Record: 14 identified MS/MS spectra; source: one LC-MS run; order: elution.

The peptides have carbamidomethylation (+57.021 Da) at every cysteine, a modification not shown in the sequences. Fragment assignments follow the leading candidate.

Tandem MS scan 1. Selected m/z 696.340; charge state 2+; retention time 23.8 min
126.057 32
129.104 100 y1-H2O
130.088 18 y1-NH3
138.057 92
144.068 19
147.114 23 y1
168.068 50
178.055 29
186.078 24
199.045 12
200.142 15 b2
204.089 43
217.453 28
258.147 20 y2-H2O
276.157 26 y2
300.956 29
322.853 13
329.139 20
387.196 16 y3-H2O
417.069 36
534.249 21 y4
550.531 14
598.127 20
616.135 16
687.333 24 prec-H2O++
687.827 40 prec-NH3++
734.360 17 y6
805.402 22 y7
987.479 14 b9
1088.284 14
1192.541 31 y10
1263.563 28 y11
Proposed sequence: KAEEEATVEEEK
Reliability: high, 99%
Calculated mass: 1390.6464 Da | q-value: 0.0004 | Protein's organism: Carnobacterium maltaromaticum

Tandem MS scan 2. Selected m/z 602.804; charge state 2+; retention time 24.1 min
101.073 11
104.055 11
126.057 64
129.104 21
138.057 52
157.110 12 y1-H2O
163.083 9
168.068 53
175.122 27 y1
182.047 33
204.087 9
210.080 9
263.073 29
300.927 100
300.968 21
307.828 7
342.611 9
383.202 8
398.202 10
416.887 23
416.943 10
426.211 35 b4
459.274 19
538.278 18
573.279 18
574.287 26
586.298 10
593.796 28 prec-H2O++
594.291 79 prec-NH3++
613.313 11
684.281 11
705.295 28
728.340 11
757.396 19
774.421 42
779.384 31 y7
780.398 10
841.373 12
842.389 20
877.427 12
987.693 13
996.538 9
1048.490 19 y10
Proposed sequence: RPGDASGNQFR
Reliability: fairly high, 90%
Calculated mass: 1203.5745 Da | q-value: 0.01 | Protein's organism: Carnobacterium maltaromaticum

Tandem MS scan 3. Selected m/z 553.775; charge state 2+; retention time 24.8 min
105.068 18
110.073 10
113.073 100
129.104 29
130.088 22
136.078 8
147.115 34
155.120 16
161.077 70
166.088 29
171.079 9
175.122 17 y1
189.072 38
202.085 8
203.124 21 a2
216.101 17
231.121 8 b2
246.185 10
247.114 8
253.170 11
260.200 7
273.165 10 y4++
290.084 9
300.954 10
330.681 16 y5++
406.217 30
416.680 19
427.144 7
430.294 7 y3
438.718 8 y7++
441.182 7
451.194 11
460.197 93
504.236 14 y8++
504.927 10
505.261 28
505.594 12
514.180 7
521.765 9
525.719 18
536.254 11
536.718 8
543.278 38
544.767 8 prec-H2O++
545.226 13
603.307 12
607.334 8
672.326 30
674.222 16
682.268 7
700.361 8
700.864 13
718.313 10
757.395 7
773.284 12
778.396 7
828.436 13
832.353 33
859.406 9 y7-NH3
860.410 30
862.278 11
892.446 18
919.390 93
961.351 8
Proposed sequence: VMTDDDVRR
Reliability: fairly high, 90%
Calculated mass: 1105.5186 Da | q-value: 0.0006
Another precursor seems to contribute: GMSCEHCVK (2+), giving y1 147.115, b2 189.072, y2 246.185, y3 406.217, y4 543.278, y5 672.326, y6 832.353, b7 862.278, y7 919.390, b8 961.351

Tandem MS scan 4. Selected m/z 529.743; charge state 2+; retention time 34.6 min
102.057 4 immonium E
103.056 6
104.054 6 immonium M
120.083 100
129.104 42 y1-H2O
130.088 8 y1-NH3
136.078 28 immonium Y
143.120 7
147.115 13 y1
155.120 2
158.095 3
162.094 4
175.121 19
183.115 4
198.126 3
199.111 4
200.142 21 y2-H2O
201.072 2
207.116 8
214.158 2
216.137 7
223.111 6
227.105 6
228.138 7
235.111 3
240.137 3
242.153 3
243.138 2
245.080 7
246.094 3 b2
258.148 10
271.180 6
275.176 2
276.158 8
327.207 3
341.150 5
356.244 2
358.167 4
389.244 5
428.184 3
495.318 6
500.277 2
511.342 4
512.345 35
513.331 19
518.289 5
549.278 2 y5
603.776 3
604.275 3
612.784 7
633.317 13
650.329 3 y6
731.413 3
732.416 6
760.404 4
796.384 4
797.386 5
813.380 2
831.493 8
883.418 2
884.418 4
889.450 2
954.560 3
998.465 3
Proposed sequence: MNYTAEMAK
Reliability: fairly high, 90%
Calculated mass: 1057.4573 Da | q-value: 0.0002 | Protein's organism: Carnobacterium maltaromaticum
Another precursor seems to contribute: FSKPENSYDELEK (3+), giving b2 235.111, y2 276.158, y3 389.244, y4 518.289, y5 633.317, y6 796.384, y7 883.418

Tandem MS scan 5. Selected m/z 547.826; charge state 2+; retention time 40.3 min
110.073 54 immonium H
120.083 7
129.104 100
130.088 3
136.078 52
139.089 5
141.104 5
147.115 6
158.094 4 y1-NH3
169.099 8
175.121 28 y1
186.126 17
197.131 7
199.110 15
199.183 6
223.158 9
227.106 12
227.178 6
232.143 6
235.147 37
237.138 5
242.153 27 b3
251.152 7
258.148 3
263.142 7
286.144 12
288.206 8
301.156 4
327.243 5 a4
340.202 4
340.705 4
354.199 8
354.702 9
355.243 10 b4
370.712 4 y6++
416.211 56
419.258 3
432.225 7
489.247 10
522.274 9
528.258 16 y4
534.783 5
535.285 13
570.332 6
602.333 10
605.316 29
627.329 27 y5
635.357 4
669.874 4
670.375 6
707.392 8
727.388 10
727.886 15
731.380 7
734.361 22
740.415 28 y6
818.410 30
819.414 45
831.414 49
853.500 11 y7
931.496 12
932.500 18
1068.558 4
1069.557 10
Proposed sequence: GALLLVTHDR
Reliability: high, 99%
Calculated mass: 1093.6244 Da | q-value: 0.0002 | Protein's organism: Carnobacterium maltaromaticum
Another precursor seems to contribute: GKDGLVHISELANER (3+), giving b2 186.126, b3 301.156, y4 489.247, b6 570.332, y5 602.333, b7 707.392, y6 731.380, y7 818.410, y8 931.496, y9 1068.558

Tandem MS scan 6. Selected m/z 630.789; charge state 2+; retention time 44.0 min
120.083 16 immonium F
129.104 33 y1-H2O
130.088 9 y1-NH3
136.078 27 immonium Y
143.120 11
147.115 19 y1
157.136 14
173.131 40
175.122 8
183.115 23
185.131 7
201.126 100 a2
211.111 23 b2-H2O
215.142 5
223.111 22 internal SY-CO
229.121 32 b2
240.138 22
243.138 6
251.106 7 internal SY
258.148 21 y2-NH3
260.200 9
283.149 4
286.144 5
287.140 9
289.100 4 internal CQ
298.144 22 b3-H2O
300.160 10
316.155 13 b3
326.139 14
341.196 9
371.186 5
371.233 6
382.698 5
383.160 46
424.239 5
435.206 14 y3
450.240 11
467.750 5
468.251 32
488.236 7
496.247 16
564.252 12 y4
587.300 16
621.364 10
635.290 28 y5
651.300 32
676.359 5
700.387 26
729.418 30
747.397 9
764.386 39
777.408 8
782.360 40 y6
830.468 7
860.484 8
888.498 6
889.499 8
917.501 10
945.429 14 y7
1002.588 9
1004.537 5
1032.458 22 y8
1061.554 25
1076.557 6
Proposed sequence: DLSYFAECQK
Reliability: high, 99%
Calculated mass: 1259.5492 Da | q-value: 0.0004 | Protein's organism: Carnobacterium maltaromaticum
Another precursor seems to contribute: SLGSSTPINMVR (2+), giving y1 175.122, y6 729.418, y7 830.468, y8 917.501, y9 1004.537, y10 1061.554

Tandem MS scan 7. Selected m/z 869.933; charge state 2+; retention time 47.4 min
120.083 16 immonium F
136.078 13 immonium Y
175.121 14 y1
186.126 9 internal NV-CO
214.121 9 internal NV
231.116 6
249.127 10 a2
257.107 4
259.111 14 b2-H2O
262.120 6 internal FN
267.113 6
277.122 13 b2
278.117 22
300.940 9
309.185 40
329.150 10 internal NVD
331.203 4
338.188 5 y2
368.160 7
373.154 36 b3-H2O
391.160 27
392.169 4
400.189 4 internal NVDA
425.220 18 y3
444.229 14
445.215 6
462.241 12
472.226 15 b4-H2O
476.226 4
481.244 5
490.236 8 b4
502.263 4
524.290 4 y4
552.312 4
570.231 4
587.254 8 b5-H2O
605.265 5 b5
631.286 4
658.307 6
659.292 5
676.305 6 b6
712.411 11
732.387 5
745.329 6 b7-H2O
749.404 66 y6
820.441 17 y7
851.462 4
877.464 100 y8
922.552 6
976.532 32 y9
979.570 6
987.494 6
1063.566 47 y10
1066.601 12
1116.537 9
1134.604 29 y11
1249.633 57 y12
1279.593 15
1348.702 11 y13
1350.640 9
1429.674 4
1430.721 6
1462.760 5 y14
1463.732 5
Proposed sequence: EFNVDASVGAPQVSYR
Reliability: high, 99%
Calculated mass: 1737.8322 Da | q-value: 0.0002
Another precursor seems to contribute: YNLAYETNGYYLEK (2+), giving b2 278.117, b4 462.241, y4 552.312, y8 987.494, y9 1116.537, y10 1279.593, y11 1350.640, y12 1463.732

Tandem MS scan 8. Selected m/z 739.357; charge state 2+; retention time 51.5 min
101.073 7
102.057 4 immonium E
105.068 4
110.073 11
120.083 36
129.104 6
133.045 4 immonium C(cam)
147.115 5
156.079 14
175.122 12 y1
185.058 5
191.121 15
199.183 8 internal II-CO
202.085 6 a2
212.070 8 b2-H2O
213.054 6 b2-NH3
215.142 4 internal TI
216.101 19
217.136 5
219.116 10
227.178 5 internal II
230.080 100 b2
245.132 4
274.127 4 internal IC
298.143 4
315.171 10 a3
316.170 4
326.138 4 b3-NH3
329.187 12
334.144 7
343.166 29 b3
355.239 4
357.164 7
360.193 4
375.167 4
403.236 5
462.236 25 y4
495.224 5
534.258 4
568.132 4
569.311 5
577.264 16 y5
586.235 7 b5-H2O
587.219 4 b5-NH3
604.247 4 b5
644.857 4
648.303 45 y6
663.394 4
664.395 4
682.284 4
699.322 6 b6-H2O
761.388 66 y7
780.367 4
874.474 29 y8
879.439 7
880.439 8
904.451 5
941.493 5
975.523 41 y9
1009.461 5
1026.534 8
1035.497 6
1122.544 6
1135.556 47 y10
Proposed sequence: DNICTIIADSAER
Reliability: fairly high, 90%
Calculated mass: 1476.6879 Da | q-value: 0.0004 | Protein's organism: Carnobacterium maltaromaticum

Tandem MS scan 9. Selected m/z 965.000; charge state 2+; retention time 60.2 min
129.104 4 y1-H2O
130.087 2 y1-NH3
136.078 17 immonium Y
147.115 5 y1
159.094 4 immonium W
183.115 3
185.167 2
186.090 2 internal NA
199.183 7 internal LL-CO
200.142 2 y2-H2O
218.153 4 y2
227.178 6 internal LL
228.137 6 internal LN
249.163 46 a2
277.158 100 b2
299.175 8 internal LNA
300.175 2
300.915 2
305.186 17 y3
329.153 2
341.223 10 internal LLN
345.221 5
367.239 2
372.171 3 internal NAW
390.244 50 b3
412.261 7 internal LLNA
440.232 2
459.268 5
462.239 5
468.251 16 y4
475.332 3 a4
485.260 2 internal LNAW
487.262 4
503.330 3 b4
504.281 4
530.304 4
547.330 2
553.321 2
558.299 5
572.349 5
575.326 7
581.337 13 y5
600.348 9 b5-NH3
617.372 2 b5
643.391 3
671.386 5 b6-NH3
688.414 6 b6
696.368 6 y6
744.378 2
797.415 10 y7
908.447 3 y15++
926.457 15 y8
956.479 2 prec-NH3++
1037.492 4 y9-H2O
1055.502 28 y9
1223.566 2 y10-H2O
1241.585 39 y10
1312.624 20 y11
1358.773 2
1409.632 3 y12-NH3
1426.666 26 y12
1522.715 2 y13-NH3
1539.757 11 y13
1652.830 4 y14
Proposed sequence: IYLLNAWEETDLYSAK
Reliability: high, 99%
Calculated mass: 1927.9567 Da | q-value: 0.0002 | Protein's organism: Carnobacterium maltaromaticum

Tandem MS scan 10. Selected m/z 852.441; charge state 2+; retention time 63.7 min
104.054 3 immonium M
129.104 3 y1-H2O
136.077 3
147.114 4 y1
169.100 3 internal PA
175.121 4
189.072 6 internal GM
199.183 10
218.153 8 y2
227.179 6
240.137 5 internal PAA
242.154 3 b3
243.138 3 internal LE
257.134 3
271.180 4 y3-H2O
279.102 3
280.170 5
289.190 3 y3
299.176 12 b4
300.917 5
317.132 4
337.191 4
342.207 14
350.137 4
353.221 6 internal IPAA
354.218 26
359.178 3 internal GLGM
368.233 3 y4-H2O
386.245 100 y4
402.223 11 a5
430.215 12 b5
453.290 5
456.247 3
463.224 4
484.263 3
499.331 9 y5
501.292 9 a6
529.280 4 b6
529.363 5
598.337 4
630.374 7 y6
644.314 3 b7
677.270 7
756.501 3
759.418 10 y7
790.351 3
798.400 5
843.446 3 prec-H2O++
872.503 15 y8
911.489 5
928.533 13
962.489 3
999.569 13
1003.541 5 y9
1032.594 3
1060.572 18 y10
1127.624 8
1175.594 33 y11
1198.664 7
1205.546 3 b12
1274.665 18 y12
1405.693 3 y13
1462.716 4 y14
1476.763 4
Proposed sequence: AGLGMVDGMLEMIPAAK
Reliability: high, 99%
Calculated mass: 1702.8456 Da | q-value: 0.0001 | Protein's organism: Carnobacterium maltaromaticum
Another precursor seems to contribute: LLDYAQAGDNIGALLR (2+), giving y1 175.121, b2 227.179, b3 342.207, y9 928.533, y10 999.569, y11 1127.624, y12 1198.664, y14 1476.763

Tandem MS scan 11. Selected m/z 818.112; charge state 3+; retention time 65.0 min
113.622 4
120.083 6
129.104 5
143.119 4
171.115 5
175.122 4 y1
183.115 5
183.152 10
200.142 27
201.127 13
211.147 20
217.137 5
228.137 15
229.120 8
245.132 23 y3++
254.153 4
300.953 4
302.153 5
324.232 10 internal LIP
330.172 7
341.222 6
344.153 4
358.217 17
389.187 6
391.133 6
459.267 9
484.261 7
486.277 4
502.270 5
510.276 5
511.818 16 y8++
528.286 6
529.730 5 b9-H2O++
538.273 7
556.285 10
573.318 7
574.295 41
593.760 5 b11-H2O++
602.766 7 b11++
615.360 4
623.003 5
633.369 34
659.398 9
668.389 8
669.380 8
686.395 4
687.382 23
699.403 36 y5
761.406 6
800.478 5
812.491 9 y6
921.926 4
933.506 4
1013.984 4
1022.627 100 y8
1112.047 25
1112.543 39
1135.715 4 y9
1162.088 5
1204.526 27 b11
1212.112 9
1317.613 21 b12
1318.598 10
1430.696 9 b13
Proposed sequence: KWDEDTATEAGLIPLLPLWQR
Reliability: fairly high, 90%
Calculated mass: 2451.2798 Da | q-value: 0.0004 | Protein's organism: Carnobacterium maltaromaticum

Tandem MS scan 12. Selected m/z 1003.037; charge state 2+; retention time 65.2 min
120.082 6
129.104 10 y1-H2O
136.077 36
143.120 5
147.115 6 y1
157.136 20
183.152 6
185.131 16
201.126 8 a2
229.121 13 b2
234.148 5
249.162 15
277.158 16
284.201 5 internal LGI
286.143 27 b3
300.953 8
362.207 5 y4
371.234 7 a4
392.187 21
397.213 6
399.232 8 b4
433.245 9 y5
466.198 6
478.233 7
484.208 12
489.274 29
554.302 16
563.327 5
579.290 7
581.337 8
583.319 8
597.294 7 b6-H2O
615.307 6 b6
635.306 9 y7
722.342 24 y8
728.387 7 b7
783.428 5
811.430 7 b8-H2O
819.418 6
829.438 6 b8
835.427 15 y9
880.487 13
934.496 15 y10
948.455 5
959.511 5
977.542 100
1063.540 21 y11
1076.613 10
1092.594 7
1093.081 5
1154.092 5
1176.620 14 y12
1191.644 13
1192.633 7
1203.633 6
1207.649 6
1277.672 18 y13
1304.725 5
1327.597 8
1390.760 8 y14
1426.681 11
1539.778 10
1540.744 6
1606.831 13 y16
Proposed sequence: DLGISELTLEVLSSDAGSAK
Reliability: high, 99%
Calculated mass: 2004.0263 Da | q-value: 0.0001 | Protein's organism: Carnobacterium maltaromaticum

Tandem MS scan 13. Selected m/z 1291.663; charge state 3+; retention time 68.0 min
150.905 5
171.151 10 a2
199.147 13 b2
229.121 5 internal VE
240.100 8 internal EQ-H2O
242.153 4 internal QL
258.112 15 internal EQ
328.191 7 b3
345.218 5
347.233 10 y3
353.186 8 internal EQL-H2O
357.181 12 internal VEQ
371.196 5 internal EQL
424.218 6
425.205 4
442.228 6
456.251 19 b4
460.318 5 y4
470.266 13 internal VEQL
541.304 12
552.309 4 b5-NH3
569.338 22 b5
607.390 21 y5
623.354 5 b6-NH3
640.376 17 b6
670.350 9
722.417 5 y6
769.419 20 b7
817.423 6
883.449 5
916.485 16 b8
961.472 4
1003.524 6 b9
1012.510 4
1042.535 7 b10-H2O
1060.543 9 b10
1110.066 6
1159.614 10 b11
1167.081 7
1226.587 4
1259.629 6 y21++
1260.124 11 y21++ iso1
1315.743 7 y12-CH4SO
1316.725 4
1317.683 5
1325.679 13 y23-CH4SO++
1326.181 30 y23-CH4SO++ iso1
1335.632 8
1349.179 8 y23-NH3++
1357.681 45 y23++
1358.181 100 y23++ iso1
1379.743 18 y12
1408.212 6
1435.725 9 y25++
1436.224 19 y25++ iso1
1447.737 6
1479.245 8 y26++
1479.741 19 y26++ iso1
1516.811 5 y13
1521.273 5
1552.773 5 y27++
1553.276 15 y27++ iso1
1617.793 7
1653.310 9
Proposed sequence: VVEQLAEFSGVPVWNGLTDEWHPTQM[Oxidation]IADFLTVK
Reliability: high, 99%
Calculated mass: 3871.9131 Da | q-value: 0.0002 | Protein's organism: Carnobacterium maltaromaticum

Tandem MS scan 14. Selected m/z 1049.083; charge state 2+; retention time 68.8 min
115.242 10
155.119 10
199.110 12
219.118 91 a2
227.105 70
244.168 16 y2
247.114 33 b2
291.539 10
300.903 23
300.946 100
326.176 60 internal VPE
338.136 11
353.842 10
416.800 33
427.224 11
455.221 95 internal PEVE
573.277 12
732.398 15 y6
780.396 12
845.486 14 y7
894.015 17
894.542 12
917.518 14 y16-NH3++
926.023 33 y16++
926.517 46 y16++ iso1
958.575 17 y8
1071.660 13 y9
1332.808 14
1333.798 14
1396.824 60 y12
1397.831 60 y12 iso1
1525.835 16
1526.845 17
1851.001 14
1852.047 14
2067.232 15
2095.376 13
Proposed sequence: M[Oxidation]VPEVEPDLIILDLM[Oxidation]LPK
Reliability: fairly high, 90%
Calculated mass: 2096.1149 Da | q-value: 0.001 | Protein's organism: Carnobacterium maltaromaticum

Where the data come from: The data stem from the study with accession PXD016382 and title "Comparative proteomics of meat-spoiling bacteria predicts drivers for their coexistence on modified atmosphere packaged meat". Proteins were cut into peptides with trypsin. Spectra from Q Exactive HF-X, fragmentation method HCD.